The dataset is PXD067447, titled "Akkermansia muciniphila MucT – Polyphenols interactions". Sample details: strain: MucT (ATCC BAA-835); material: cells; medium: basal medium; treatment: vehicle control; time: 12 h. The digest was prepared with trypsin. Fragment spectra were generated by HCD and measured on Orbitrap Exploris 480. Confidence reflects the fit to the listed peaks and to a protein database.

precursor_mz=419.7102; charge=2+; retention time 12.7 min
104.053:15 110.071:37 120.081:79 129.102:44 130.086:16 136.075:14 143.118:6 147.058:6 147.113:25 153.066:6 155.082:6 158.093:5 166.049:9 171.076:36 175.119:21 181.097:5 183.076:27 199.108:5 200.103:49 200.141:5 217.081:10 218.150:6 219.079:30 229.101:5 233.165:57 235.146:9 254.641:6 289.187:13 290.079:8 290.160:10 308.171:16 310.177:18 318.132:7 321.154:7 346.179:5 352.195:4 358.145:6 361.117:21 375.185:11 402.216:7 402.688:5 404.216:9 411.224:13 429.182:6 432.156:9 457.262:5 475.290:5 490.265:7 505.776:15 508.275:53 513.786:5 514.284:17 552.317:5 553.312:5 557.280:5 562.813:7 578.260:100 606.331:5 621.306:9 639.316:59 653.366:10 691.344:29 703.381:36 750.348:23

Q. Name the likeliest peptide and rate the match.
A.
1. AQMPTYK - very strong

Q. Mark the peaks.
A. M immonium = 104.053 | y1-H2O = 129.102 | y1-NH3 = 130.086 | Y immonium = 136.075 | y1 = 147.113 | b2-NH3 = 183.076 | b2 = 200.103 | y4^2 = 254.641 | y2 = 310.177 | y6-H2O^2 = 375.185 | y3 = 411.224 | y4-H2O = 490.265 | y4 = 508.275 | y5-H2O = 621.306 | y5 = 639.316 | y6-NH3 = 750.348

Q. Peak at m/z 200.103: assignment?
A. At m/z 200.103 the ion is b2, which denotes the first 2 residues (AQ), charge 1+.

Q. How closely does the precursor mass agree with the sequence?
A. Error in ppm: +0.4 (calculated m/z 419.7100).